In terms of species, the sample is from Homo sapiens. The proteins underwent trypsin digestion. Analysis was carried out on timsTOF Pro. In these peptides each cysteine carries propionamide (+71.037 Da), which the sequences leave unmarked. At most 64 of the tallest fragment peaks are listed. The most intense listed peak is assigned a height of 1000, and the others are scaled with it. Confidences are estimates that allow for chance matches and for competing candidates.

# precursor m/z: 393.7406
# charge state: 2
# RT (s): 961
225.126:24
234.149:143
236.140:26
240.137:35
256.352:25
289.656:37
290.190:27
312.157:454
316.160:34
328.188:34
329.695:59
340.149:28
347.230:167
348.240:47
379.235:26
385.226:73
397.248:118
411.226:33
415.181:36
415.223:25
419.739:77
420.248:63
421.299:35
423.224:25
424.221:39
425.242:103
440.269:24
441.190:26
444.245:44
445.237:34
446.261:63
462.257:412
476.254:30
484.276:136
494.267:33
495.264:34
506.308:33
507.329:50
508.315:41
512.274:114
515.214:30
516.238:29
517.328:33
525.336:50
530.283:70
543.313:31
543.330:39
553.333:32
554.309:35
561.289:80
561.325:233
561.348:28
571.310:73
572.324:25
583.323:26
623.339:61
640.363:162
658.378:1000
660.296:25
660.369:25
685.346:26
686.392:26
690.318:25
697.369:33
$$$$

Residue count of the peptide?
Number of residues: 7.

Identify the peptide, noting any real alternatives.
  KPVDLSK, 0.99

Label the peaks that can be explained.
658.378 (y6) | 312.157 (int. PVD) | 462.257 (y4) | 561.325 (y5) | 347.230 (y3) | 640.363 (b6) | 234.149 (y2) | 512.274 (int. PVDLS) | 425.242 (int. PVDL) | 385.226 (prec-NH3++) | 623.339 (b6-NH3) | 329.695 (y6++) | 444.245 (y4-H2O) | 328.188 (int. VDL) | 445.237 (y4-NH3) | 553.333 (b5) | 543.313 (y5-H2O) | 423.224 (b4-NH3) | 415.223 (int. VDLS)

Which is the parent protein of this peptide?
Microtubule-associated protein tau (MAPT, P10636), residues 628 to 634.

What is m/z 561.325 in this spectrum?
m/z 561.325 is labelled y5, which refers to the last 5 residues (VDLSK), charge 1+.